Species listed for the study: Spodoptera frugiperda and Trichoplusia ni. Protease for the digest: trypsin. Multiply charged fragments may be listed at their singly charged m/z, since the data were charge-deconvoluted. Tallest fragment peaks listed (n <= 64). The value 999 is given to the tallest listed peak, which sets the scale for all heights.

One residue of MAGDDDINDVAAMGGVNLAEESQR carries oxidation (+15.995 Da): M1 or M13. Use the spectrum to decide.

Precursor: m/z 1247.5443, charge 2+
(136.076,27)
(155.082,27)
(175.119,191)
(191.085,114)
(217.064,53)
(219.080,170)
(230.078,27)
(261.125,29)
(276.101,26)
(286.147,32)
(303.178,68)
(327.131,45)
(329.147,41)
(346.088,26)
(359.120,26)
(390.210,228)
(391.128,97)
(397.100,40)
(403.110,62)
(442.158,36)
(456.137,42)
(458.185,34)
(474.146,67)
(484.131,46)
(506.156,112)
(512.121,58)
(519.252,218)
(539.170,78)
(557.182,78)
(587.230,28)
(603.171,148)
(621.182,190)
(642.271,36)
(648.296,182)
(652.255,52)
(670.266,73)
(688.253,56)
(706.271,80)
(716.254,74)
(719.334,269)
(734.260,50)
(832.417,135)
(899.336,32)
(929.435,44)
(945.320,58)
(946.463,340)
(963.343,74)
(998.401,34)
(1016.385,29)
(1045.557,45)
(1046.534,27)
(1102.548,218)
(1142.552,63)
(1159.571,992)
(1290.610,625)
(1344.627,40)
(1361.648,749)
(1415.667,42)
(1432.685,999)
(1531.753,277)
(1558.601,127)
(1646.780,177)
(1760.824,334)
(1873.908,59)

The answer is M1, corresponding to M[+15.9949]AGDDDINDVAAMGGVNLAEESQR. When tested against y12 at 1290.610, y13 at 1361.648 and y14 at 1432.685, the placement at M1 holds and the placement at M13 does not.

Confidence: 0.99
Assignments: 175.119 is y1 +R, 303.178 is y2 +Q, 390.210 is y3 +S, 519.252 is y4 +E, 648.296 is y5 +E, 719.334 is y6 +A, 832.417 is y7 +L, 946.463 is y8 +N, 1102.548 is y10 +GV, 1159.571 is y11 +G, 1290.610 is y12 +M, 1361.648 is y13 +A, 1432.685 is y14 +A, 1531.753 is y15 +V, 1646.780 is y16 +D, 1760.824 is y17 +N, 1873.908 is y18 +I, 219.080 is b2 +M[+15.9949]A, 276.101 is b3 +G, 391.128 is b4 +D, 506.156 is b5 +D, 621.182 is b6 +D, 734.260 is b7 +I, 963.343 is b9 +ND, 929.435 is y8-NH3, 1142.552 is y11-NH3, 1344.627 is y13-NH3, 1415.667 is y14-NH3, 155.082 is b2-CH4SO, 327.131 is b4-CH4SO, 442.158 is b5-CH4SO, 557.182 is b6-CH4SO, 603.171 is b6-H2O, 670.266 is b7-CH4SO, 716.254 is b7-H2O, 899.336 is b9-CH4SO, 945.320 is b9-H2O, 998.401 is b10-CH4SO, 191.085 is a2, 706.271 is a7, 230.078 is internal ND, 329.147 is internal NDV, 346.088 is internal DDD, 359.120 is internal AGDD, 403.110 is internal GDDD, 458.185 is internal DDIN